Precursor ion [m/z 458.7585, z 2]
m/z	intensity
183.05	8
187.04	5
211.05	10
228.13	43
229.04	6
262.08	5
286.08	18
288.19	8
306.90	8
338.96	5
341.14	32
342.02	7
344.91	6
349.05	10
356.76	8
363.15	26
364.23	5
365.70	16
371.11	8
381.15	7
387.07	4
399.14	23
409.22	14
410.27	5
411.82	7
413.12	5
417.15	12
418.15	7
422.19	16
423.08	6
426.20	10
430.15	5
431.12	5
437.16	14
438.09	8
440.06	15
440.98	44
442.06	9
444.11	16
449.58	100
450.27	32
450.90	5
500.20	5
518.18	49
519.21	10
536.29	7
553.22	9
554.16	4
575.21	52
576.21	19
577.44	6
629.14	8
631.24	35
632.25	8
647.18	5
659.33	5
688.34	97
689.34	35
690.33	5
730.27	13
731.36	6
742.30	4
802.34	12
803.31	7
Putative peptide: ADVLTELR, 99%
PTMs: none; Error: -0.1 ppm; Bond coverage: 6 of 7; Source protein: Ethanolamine ammonia-lyase small subunit (eutC, Q8XEH3); Location: 64-71; Organism: Escherichia coli; Order taken from the database: A1-D2
Peak annotations: 288.19 y2 +LR, 417.15 y3 +E, 518.18 y4 +T, 631.24 y5 +L, 730.27 y6 +V, 365.70 y6(2+), 187.04 b2 +AD, 286.08 b3 +V, 399.14 b4 +L, 629.14 b6 +TE, 742.30 b7 +L, 381.15 b4-H2O, 371.11 a4, 449.58 precursor-H2O(2+), 519.21 y4 isotope, 632.25 y5 isotope, 731.36 y6 isotope

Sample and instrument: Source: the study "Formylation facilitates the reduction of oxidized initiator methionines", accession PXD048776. Sample species: Escherichia coli. The study asks how formylation or acetylation of initiator methionines affects their oxidation and their enzymatic reduction by methionine sulfoxide reductases. These two runs appear to be in vitro assays of a formylated MobB N-terminal substrate reduced by MsrA or by MsrB. Sample details: method: C18 nanoLC, Orbitrap Fusion Lumos, positive mode, DDA CID. Protease: trypsin. Which fragmentation method? CID. Fragment m/z values are accurate only to about 0.5.